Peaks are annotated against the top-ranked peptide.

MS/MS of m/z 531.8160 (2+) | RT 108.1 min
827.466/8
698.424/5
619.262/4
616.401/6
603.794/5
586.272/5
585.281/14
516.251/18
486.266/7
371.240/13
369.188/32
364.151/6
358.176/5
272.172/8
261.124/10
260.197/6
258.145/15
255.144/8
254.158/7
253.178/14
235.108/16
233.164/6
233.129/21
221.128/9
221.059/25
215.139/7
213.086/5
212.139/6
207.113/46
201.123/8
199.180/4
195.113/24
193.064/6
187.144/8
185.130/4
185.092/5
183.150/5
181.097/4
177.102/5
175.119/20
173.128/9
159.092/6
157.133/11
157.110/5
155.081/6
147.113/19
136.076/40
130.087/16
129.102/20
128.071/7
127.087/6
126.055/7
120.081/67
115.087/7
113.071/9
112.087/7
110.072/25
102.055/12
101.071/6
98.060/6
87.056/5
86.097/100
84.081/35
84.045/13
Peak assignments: {"y1": 147.113, "y2": 260.197, "y6": 616.401, "b2": 221.059, "y1-H2O": 129.102, "y1-NH3": 130.087, "a2": 193.064, "int. TGV": 258.145, "imm K-NH3": 84.081, "imm L/I": 86.097}
Ranking: {"GM[+31.9898]ILTGVVLK": "long shot, 35%"}
Measured neutral mass: 1061.617 Da

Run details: The study's record names Caenorhabditis elegans and Homo sapiens. The enzyme used for digestion was trypsin. Run on Q Exactive HF, fragmented with HCD.